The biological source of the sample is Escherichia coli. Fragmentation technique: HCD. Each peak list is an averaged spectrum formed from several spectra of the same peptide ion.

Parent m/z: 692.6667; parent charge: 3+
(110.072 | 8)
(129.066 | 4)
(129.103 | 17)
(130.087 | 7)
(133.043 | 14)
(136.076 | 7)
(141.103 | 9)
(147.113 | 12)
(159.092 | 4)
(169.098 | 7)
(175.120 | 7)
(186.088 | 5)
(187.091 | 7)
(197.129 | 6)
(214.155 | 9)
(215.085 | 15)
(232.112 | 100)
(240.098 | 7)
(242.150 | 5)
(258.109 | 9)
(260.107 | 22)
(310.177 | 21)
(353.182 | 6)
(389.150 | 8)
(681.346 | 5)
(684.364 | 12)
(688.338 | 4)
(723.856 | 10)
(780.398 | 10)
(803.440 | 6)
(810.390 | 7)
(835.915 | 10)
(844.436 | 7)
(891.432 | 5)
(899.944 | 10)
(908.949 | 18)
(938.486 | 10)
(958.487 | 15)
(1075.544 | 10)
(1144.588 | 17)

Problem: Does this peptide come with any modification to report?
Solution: Yes. Present: carbamidomethylation on C1.

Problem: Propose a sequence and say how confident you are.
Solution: C[Carbamidomethyl]VEQLANWHKELEEYK (prob. 0.99)

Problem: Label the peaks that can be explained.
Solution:
110.072	H immonium
129.103	y1-18
130.087	y1-17
133.043	a1
136.076	Y immonium
147.113	y1
159.092	W immonium
186.088	int AN
214.155	int QL-28
232.112	a2
240.098	int EQ-18
242.150	int QL
258.109	int EQ
260.107	b2
310.177	y2
389.150	b3
681.346	y5
688.338	y10^2
723.856	y11^2
780.398	y12^2
810.390	y6
835.915	y13-17^2
844.436	y13^2
899.944	y14-18^2
908.949	y14^2
938.486	y7
958.487	y15^2
1075.544	y8

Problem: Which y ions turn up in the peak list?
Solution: y1, y2, y5, y6, y7, y8, y10, y11, y12, y13, y14 and y15.